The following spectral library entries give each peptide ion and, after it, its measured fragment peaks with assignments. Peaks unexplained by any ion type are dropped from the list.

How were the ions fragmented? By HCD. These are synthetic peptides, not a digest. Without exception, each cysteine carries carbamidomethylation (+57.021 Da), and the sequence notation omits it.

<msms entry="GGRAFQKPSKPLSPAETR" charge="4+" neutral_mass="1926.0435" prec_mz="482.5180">
<mz_array>870.468 852.456 773.415 745.411 677.884 668.883 660.332 655.872 617.315 610.357 600.286 591.827 589.320 573.299 556.277 529.299 499.784 489.257 478.266 476.246 461.262 435.738 421.734 405.209 394.886 364.695 342.188 330.669 313.187 298.177 287.153 276.166 271.151 216.134 211.144 185.092 183.149 175.119 169.097 157.097 141.102 120.081</mz_array>
<intensity_array>54 5 8 28 18 5 34 5 66 7 4 23 18 100 4 21 7 38 7 47 15 5 5 22 4 8 6 5 18 5 59 33 6 15 5 7 10 7 7 6 7 7</intensity_array>
<assignment>"y8" "y8-H2O" "y7" "b7" "b13 2+" "b13-H2O 2+" "y6" "y12 2+" "b6" "int(PSKPLS)" "b6-NH3" "y11 2+" "a6" "y5" "y5-NH3" "b10 2+" "y9 2+" "b5" "prec-NH3 4+" "y4" "a5" "y8 2+" "b8 2+" "y3" "y11 3+" "b7-NH3 2+" "b4" "y6 2+" "int(KPS)" "int(PLS)" "y5 2+" "y2" "b3" "int(SK)" "int(PL)" "int(PS)" "int(PL-CO)" "y1" "int(PA)" "int(PS-CO)" "int(PA-CO)" "F immonium"</assignment>
</msms>
Chance of being right: 99%

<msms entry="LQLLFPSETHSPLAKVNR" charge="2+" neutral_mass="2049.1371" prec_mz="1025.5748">
<mz_array>1435.766 1122.630 1021.600 884.530 797.500 355.234 242.150 239.113 175.119 120.081 112.086 110.071 102.055</mz_array>
<intensity_array>78 19 16 18 31 67 100 9 39 19 4 20 4</intensity_array>
<assignment>"y13" "y10" "y9" "y8" "y7" "b3" "b2" "int(TH)" "y1" "F immonium" "R-NH3 immonium" "H immonium" "E immonium"</assignment>
</msms>
Chance of being right: 99%